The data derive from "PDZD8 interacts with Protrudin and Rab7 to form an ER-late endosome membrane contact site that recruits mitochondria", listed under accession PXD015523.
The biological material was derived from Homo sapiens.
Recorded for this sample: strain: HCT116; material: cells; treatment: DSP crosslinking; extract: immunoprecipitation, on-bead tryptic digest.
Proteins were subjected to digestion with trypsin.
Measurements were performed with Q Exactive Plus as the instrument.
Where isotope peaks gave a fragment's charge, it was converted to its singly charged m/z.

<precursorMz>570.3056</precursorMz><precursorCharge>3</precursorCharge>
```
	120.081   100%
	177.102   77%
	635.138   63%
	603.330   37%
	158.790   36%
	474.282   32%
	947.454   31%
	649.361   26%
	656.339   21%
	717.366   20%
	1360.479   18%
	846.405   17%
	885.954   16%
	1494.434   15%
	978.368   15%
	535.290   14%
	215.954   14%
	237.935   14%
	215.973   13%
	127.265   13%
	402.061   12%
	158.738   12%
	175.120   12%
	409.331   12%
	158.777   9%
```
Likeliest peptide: QGIVPPGLTENELWR
Conf.: high
Not ruled out: none close
Modified residues: none
Calculated monoisotopic mass: 1707.8944 Da
Precursor mass error: +0.3 ppm
Intensity explained: 30%
Bond coverage: 8 of 14
Neutral mass: 1707.895 Da
Labelled peaks:
ion	m/z
y1	175.12
y3	474.28
y4	603.33
y5	717.37
y6	846.41
y7	947.45
y11 2+	656.34
b7	649.36